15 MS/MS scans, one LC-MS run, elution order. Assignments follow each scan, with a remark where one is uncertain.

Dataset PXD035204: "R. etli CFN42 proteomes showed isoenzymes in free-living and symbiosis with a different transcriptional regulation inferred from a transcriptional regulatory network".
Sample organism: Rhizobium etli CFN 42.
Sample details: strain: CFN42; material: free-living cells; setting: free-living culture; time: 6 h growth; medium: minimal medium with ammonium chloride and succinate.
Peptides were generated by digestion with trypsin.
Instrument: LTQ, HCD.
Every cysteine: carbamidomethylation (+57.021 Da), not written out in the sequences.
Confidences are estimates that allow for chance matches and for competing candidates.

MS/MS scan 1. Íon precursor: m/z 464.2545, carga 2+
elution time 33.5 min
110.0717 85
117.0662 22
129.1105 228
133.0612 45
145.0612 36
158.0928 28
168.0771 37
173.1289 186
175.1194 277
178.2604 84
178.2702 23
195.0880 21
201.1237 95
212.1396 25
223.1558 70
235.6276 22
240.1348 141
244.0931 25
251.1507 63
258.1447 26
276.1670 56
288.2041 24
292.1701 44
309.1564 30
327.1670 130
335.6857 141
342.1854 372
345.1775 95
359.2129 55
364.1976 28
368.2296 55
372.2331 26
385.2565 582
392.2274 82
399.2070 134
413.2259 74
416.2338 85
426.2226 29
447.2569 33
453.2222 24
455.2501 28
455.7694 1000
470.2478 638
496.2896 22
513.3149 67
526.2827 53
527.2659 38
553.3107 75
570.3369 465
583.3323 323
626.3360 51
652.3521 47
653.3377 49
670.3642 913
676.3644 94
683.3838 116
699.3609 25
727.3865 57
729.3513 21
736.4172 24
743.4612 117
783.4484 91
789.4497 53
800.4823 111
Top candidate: SLTSLHGGR [very weak]
Annotation: 175.1194 (y1), 173.1289 (a2), 201.1237 (b2), 110.0717 (H immonium), 727.3865 (y7), 626.3360 (y6), 426.2226 (y4), 455.2501 (parent-18^2), 158.0928 (y1-17), 364.1976 (y7^2)

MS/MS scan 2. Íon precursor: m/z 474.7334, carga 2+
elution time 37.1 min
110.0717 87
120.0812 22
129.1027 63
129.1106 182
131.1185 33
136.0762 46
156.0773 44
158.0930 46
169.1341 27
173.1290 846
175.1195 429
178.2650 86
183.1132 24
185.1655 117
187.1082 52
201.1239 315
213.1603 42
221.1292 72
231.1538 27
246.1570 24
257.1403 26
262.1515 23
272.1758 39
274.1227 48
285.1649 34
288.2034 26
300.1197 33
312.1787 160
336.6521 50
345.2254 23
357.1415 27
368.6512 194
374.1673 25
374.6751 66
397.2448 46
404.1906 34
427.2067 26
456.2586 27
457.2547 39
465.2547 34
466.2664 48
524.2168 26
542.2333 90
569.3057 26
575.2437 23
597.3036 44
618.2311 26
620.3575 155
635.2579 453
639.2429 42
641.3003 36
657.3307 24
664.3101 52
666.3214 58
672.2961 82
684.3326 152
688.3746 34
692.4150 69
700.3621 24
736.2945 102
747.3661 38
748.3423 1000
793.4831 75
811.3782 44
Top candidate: TVLCANDR [weak]
Annotation: 748.3423 (y6), 173.1290 (a2), 635.2579 (y5), 175.1195 (y1), 201.1239 (b2), 185.1655 (int VL-28), 374.6751 (y6^2), 274.1227 (int LC), 158.0930 (y1-17), 213.1603 (int VL), 404.1906 (y3), 618.2311 (y5-17), 183.1132 (b2-18)

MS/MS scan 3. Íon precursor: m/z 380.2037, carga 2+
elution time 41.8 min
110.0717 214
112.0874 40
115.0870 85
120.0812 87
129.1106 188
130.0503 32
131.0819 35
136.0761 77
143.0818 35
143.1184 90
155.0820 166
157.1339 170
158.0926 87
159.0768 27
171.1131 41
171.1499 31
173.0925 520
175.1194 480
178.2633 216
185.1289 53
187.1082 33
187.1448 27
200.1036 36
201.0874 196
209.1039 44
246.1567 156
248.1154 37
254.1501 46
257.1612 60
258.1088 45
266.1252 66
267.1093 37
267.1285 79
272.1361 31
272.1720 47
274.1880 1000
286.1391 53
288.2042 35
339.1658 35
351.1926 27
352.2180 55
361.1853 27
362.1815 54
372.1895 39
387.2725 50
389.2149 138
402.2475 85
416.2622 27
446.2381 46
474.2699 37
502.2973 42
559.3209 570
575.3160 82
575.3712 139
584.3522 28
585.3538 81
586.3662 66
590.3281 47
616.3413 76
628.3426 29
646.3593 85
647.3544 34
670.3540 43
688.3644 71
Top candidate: AEGLDVR [strong]
Mass error: +0.8 ppm | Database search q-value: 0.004
Annotation: 274.1880 (y2), 559.3209 (y5), 173.0925 (a2), 175.1194 (y1), 201.0874 (b2), 389.2149 (y3), 143.1184 (int GL-28), 158.0926 (y1-17), 688.3644 (y6), 257.1612 (y2-17), 286.1391 (int GLD), 258.1088 (b3), 670.3540 (y6-18), 502.2973 (y4), 171.1131 (int GL), 112.0874 (R-17 immonium), 372.1895 (y3-17)

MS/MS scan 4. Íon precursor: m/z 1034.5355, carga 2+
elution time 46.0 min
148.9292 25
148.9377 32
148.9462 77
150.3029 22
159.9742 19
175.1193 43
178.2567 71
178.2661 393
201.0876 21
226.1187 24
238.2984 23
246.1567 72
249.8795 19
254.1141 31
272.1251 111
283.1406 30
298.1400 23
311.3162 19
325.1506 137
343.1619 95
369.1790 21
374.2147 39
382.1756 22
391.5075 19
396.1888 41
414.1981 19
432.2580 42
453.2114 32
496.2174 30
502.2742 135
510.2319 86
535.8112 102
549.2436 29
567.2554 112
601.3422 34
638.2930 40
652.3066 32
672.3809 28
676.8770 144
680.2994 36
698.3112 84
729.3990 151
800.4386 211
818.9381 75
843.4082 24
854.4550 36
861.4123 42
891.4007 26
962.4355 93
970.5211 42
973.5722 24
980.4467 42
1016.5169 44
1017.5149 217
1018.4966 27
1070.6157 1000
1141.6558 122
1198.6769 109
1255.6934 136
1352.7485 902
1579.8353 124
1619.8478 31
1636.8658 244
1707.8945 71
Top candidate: unassigned

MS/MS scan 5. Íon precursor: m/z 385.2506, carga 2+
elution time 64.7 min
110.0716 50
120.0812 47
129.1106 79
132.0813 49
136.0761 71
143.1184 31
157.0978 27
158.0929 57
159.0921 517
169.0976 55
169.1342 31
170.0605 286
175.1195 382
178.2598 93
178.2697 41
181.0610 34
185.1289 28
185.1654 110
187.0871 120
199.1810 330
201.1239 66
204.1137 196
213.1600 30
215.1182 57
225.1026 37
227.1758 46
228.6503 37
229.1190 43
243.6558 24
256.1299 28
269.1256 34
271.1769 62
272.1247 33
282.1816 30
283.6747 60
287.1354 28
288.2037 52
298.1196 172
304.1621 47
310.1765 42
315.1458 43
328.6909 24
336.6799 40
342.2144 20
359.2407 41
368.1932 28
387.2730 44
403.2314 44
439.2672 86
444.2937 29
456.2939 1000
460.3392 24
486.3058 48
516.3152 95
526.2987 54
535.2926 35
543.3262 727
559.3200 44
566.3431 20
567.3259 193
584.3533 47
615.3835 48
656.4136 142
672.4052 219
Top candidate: IIGPTIR [moderate]
Annotation: 543.3262 (y5), 175.1195 (y1), 199.1810 (a2), 656.4136 (y6), 271.1769 (y2-17), 158.0929 (y1-17), 526.2987 (y5-17), 288.2037 (y2), 486.3058 (y4), 227.1758 (b2), 256.1299 (int GPT), 243.6558 (y4^2)

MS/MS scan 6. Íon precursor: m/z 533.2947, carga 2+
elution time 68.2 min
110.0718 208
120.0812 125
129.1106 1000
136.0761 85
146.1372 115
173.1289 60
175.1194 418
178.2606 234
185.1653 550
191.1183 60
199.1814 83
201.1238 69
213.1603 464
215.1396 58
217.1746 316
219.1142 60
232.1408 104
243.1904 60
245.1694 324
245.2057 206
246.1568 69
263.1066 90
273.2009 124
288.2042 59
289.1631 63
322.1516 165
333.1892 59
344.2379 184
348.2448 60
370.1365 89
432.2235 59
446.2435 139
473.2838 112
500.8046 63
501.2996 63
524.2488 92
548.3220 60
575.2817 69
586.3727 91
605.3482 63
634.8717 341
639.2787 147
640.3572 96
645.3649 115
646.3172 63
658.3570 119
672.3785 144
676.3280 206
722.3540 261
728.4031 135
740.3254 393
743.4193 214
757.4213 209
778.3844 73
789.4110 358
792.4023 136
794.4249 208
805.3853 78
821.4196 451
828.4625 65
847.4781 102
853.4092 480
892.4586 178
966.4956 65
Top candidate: no confident match

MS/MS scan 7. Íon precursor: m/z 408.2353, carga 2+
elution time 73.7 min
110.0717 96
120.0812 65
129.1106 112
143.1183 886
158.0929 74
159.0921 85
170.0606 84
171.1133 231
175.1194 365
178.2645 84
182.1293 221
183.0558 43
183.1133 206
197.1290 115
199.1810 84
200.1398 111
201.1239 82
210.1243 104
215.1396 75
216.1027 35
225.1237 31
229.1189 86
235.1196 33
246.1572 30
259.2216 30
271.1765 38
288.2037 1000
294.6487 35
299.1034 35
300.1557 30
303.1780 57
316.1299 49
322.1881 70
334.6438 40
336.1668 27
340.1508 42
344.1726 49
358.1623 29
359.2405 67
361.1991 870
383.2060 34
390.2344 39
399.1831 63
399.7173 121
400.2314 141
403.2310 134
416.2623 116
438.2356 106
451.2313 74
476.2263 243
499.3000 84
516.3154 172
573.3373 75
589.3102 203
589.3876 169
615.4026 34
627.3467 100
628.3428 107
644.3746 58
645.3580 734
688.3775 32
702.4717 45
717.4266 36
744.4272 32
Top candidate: AVELDIR [strong]
Mass error: +1.4 ppm | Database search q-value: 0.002
Annotation: 288.2037 (y2), 143.1183 (a2), 645.3580 (y5), 175.1194 (y1), 171.1133 (b2), 516.3154 (y4), 403.2310 (y3), 627.3467 (y5-18), 229.1189 (int VE), 201.1239 (int VE-28), 158.0929 (y1-17), 340.1508 (int ELD-18), 271.1765 (y2-17), 744.4272 (y6), 300.1557 (b3), 358.1623 (int ELD)

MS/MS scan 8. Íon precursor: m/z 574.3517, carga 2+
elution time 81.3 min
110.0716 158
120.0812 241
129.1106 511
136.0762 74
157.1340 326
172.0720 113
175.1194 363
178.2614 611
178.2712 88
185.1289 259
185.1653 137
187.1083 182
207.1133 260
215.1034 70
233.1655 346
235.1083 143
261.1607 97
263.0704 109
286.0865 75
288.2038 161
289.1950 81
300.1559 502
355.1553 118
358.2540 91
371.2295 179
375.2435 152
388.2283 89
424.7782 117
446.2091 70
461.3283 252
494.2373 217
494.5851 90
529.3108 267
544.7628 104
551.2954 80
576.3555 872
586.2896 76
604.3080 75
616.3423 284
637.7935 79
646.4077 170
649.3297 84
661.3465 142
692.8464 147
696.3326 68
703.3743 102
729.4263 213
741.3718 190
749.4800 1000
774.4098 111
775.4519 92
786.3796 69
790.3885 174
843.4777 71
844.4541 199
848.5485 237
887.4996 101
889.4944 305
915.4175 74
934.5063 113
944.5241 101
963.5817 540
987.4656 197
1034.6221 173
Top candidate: no peptide assigned

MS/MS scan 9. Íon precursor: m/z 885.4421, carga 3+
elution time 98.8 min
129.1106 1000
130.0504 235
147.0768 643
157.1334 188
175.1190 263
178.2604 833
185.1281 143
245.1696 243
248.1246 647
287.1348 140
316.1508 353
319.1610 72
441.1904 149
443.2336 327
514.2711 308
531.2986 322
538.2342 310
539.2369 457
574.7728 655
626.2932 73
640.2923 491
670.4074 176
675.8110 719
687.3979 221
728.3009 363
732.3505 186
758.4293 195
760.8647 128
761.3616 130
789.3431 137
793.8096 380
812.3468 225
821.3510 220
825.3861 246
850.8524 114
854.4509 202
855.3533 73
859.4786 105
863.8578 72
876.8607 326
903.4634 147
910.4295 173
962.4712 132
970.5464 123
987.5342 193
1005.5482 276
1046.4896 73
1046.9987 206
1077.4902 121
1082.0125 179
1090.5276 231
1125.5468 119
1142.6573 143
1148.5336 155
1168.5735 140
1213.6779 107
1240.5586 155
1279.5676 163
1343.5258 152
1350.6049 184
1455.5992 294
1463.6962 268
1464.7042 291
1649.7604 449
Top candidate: no confident match

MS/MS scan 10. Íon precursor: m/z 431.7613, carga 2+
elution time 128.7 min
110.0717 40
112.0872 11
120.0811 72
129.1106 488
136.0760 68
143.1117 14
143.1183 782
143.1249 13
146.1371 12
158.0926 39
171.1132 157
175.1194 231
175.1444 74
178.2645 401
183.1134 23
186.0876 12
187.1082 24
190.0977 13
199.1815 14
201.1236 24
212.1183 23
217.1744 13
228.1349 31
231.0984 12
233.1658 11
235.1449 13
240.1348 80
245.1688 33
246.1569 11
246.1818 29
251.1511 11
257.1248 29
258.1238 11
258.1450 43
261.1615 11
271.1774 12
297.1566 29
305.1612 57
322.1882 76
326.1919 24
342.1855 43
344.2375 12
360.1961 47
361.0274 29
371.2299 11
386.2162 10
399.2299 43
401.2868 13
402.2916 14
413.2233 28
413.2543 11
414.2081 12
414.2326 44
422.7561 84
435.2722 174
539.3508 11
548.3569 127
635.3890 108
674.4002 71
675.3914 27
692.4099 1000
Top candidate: GLGSLLFR [strong]
Mass error: +0.9 ppm | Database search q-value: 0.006
Annotation: 692.4099 (y6), 143.1183 (a2), 175.1194 (y1), 435.2722 (y3), 171.1132 (b2), 548.3569 (y4), 635.3890 (y5), 422.7561 (parent-18^2), 240.1348 (int LGS-18), 322.1882 (y2), 120.0811 (F immonium), 674.4002 (y6-18), 305.1612 (y2-17), 258.1450 (int LGS), 158.0926 (y1-17), 228.1349 (b3), 297.1566 (b4-18), 201.1236 (int SL), 183.1134 (int SL-18), 371.2299 (int LGSL), 233.1658 (int LF-28), 112.0872 (R-17 immonium), 261.1615 (int LF)

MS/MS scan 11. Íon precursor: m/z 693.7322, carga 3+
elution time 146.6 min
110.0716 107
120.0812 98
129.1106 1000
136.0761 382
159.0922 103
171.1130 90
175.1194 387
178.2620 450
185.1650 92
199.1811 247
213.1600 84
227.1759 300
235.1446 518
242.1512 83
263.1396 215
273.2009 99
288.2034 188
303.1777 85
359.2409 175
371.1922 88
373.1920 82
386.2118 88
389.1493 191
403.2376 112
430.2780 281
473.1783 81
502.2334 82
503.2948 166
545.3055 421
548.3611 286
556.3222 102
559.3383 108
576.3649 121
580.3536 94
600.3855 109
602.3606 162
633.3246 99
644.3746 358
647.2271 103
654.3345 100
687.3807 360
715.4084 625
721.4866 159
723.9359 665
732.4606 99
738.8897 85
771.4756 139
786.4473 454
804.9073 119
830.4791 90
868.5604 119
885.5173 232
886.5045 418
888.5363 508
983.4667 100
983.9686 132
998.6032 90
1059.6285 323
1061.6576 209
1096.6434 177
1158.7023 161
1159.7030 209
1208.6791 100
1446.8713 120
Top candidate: unknown

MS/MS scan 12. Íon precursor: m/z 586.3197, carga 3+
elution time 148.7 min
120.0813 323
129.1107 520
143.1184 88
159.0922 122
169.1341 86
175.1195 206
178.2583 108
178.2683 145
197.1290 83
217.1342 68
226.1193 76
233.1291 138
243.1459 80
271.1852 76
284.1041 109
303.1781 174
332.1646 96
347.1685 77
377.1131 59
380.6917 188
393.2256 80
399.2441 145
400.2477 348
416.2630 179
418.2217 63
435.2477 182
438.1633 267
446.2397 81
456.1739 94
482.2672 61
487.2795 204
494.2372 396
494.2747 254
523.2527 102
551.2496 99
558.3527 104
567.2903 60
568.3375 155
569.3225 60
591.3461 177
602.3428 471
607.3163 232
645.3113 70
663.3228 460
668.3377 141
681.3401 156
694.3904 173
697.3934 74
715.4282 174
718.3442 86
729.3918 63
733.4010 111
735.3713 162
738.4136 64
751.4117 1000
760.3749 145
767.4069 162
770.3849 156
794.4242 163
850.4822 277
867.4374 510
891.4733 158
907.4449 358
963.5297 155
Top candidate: HEMLGLLPVVTSYAAR [strong]
Mass error: +1.8 ppm | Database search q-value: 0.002
Annotation: 175.1195 (y1), 794.4242 (b7), 767.4069 (y7), 891.4733 (b8), 681.3401 (b6), 963.5297 (y9), 668.3377 (y6), 332.1646 (b6-18^2), 446.2397 (b8^2), 482.2672 (y9^2), 567.2903 (y5)

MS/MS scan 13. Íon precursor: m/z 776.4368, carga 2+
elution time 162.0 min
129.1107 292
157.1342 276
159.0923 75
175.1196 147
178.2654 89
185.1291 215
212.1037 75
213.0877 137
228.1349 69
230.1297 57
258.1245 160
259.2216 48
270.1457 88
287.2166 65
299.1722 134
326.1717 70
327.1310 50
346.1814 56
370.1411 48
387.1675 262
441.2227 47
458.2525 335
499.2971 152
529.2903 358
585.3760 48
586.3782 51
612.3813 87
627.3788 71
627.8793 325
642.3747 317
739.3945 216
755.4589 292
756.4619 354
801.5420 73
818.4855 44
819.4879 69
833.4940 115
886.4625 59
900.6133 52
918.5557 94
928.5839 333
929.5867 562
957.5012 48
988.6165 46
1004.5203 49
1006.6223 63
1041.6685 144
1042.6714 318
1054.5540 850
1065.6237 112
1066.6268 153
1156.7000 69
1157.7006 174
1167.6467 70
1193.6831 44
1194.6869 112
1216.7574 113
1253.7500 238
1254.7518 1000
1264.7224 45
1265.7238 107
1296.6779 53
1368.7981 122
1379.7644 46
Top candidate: no peptide assigned
A peptide near this m/z would explain some peaks: WAELPAFPAMPAPR [z=2] - 175.1196 (y1), 258.1245 (b2), 387.1675 (b3), 739.3945 (y7), 886.4625 (y8), 957.5012 (y9), 1054.5540 (y10), 1296.6779 (y12)

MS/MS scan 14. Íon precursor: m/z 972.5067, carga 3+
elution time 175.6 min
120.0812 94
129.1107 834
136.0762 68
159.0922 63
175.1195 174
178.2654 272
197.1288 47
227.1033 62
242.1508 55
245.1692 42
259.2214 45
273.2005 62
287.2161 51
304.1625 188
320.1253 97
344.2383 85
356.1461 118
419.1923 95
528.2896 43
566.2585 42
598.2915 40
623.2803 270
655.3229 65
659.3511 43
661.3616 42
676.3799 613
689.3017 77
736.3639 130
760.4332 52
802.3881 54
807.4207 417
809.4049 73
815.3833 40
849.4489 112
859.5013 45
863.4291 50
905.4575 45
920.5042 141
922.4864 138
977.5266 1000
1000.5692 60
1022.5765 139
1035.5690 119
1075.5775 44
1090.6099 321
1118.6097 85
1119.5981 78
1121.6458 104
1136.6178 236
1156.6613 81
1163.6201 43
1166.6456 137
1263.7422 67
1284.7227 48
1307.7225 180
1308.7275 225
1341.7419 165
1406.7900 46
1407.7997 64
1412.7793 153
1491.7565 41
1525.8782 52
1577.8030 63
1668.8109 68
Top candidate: unknown

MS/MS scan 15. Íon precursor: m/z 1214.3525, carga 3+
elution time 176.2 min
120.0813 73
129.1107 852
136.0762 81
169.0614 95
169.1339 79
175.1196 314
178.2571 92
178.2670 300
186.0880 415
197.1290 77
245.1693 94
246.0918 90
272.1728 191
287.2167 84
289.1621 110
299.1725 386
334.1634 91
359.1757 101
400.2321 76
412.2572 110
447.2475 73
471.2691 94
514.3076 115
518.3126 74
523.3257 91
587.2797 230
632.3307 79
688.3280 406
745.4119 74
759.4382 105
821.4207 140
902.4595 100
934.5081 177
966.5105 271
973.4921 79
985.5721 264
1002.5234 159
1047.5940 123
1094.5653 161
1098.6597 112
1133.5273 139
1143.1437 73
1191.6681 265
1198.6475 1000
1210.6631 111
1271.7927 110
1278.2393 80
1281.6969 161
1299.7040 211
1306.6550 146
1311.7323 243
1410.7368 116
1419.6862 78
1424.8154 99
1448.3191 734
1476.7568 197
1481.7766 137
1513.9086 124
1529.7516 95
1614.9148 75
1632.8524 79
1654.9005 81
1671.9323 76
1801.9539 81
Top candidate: unidentified